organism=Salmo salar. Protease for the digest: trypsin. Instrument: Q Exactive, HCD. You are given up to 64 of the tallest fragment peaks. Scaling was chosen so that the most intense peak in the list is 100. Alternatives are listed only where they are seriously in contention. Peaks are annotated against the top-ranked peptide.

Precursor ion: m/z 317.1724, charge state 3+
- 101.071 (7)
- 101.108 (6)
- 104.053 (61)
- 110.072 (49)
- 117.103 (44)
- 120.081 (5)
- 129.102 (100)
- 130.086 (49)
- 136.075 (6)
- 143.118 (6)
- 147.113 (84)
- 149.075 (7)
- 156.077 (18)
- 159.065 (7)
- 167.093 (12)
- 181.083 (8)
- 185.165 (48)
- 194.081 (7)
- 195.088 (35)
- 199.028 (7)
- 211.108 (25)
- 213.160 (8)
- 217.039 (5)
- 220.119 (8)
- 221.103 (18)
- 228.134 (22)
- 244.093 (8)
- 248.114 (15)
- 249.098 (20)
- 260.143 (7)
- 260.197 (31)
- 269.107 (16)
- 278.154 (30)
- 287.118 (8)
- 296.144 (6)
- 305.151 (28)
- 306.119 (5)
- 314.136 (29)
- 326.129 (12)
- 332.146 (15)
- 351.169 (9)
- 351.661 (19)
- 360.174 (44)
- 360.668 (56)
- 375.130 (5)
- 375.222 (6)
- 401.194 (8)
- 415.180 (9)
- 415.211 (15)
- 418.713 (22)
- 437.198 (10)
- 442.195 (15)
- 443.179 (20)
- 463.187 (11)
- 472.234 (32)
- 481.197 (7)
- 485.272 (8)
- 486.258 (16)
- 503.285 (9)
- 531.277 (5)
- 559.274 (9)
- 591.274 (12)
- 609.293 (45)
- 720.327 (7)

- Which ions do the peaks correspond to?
  101.071 imm(Q)
101.108 imm(K)
104.053 imm(M)
110.072 imm(H)
129.102 y1-H2O
130.086 y1-NH3
147.113 y1
167.093 int. HG-CO
185.165 a2
195.088 int. HG
213.160 b2
228.134 int. VQ
260.143 y2-H2O
269.107 int. HM
278.154 y2
305.151 y5(2+)
326.129 int. GHM
332.146 int. HGH
360.668 y6-NH3(2+)
415.211 y3
418.713 y7(2+)
463.187 int. HGHM
472.234 y4
609.293 y5
720.327 y6-NH3

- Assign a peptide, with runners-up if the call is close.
  IVQHGHMK, probability 99%

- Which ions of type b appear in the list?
  b2.

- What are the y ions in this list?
  y1, y2, y3, y4, y5 and y7.

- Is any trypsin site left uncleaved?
  Missed sites: 0.